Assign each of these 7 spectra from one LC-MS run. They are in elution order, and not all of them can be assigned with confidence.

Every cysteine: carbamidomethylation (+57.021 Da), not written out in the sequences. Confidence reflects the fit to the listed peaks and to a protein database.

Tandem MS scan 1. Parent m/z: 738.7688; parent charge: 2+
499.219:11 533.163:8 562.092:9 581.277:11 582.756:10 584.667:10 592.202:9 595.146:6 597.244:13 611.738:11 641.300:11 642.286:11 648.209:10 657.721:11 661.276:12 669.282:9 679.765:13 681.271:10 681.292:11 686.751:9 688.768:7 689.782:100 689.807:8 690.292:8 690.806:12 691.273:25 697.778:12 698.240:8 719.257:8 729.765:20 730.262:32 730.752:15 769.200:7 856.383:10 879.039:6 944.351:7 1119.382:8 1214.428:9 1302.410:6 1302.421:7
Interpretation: SRGEY(ph)RDY(ph)DR
Confidence in the match: fair
Not ruled out: S(ph)RGEYRDY(ph)DR (speculative)
The fragments leave the site open.
Peak assignments under the best match:
m/z 648.209: y4
m/z 686.751: y9-NH3++
m/z 689.782: precursor-H3PO4++
m/z 729.765: precursor-H2O++
m/z 730.262: precursor-NH3++
m/z 944.351: b7
m/z 1302.421: b9

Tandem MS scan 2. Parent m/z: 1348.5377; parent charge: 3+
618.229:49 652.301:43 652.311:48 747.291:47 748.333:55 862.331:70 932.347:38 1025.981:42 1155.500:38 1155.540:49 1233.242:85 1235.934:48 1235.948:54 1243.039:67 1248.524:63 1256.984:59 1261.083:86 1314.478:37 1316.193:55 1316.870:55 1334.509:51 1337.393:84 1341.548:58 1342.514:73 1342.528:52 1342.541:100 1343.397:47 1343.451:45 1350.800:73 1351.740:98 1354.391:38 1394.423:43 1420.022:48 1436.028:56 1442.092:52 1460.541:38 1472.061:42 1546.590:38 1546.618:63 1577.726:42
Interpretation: LHSAEQDADDEAADDTDDTSSVTSSASSTTSSQS(ph)GSGTSR
Confidence in the match: speculative
Not ruled out: LHSAEQDADDEAADDTDDTSSVTSSASSTTSS(ph)QSGSGTSR (speculative); LHSAEQDADDEAADDTDDTSSVTSSASSTTS(ph)SQSGSGTSR (speculative); LHS(ph)AEQDADDEAADDTDDTSSVTSSASSTTSSQSGSGTSR (speculative)
The fragments leave the site open.
Peak assignments under the best match:
m/z 1342.528: precursor-H2O+++

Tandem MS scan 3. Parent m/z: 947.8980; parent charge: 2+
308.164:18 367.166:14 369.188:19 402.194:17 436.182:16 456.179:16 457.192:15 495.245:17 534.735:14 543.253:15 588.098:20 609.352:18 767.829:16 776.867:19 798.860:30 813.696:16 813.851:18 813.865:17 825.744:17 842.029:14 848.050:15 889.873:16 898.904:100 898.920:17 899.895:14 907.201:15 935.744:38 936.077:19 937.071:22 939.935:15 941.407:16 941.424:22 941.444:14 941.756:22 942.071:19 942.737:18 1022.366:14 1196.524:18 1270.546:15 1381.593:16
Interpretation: MADFESGS(ph)IKNEEETK
Confidence in the match: speculative
Not ruled out: MADFESGSIKNEEET(ph)K (speculative); MADFES(ph)GSIKNEEETK (speculative)
The fragments leave the site open.
Peak assignments under the best match:
m/z 898.904: precursor-H3PO4++
m/z 1196.524: y10-H2O

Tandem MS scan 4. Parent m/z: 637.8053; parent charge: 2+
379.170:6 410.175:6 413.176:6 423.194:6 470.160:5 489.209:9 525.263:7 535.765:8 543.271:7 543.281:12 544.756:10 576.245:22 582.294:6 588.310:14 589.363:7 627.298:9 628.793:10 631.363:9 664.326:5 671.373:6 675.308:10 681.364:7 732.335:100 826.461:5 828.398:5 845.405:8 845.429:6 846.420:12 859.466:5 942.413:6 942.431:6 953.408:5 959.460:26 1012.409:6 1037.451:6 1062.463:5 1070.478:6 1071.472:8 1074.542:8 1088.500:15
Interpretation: SVENLGVSY(ph)VK
Confidence in the match: firm
Not ruled out: none
Peak assignments:
m/z 489.209: y3
m/z 525.263: b5-H2O
m/z 543.281: b5
m/z 544.756: y9++
m/z 576.245: y4
m/z 582.294: b6-H2O
m/z 628.793: precursor-H2O++
m/z 675.308: y5
m/z 681.364: b7-H2O
m/z 732.335: y6
m/z 828.398: y7-NH3
m/z 845.429: y7
m/z 942.431: y8-NH3
m/z 959.460: y8
m/z 1012.409: b9-NH3
m/z 1070.478: y9-H2O
m/z 1071.472: y9-NH3
m/z 1088.500: y9

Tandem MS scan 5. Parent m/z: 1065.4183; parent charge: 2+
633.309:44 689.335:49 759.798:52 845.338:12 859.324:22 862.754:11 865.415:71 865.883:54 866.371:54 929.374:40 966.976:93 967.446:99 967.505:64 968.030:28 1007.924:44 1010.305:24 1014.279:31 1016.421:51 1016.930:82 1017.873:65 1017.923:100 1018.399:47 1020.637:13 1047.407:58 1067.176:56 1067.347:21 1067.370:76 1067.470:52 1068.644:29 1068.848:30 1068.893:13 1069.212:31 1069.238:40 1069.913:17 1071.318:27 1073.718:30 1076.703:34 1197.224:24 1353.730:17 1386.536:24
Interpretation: YSEPRPWS(ph)STDS(ph)DSSLR
Confidence in the match: speculative
Not ruled out: YSEPRPWS(ph)STDSDS(ph)SLR (speculative); YSEPRPWS(ph)STDSDSS(ph)LR (speculative); YSEPRPWSS(ph)TDS(ph)DSSLR (speculative)
The fragments leave the site open.
Peak assignments under the best match:
m/z 633.309: b5
m/z 859.324: y7
m/z 929.374: b16-H3PO4++
m/z 1016.421: precursor-H3PO4++
m/z 1016.930: precursor-H3PO4++ isotope
m/z 1047.407: y9
m/z 1386.536: b11

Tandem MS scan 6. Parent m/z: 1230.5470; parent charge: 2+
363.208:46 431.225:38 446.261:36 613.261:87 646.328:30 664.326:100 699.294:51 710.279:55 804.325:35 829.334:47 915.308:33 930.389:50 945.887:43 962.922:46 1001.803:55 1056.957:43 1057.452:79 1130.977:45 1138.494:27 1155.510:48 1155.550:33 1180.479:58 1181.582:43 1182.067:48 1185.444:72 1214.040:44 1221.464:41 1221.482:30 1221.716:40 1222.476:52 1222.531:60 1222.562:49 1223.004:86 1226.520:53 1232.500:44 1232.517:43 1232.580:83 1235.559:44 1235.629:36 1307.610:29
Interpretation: SLFTSQPSGEAEAPQTTDS(ph)PTTK
Confidence in the match: good
Not ruled out: none
Peak assignments:
m/z 431.225: b4-H2O
m/z 446.261: y4
m/z 613.261: y5
m/z 646.328: b6-H2O
m/z 664.326: b6
m/z 710.279: y6-H2O
m/z 829.334: y7
m/z 930.389: y8
m/z 962.922: y18++
m/z 1056.957: y20++
m/z 1057.452: y20++ isotope
m/z 1155.510: y10
m/z 1226.520: y11

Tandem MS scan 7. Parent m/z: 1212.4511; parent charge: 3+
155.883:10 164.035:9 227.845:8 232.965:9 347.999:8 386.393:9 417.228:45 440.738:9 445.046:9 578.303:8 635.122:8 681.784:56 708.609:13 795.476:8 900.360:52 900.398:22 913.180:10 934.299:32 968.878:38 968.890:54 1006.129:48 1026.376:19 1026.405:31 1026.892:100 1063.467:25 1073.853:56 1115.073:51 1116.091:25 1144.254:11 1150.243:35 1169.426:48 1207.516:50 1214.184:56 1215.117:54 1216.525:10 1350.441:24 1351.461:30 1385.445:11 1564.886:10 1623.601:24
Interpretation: (ac)-SYPADDY(ph)ESEAAYDPY(ph)AYPSDYDMHTGDPK
Confidence in the match: tentative
Not ruled out: (ac)-SYPADDY(ph)ESEAAYDPYAY(ph)PSDYDMHTGDPK (speculative); (ac)-SY(ph)PADDYESEAAYDPY(ph)AYPSDYDMHTGDPK (speculative); (ac)-SY(ph)PADDYESEAAYDPYAY(ph)PSDYDMHTGDPK (speculative)
The fragments leave the site open.
Peak assignments under the best match:
m/z 681.784: y12++
m/z 900.398: y8
m/z 934.299: b7
m/z 968.878: y16++
m/z 1026.376: y17++
m/z 1063.467: y9
m/z 1115.073: y28+++
m/z 1169.426: y29+++
m/z 1350.441: b11
m/z 1623.601: y27++

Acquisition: Source organism: Homo sapiens. Conditions of this sample: strain: HEK293T; material: cell lysate; extract: TiO2 phosphopeptide enrichment. The proteins underwent trypsin digestion.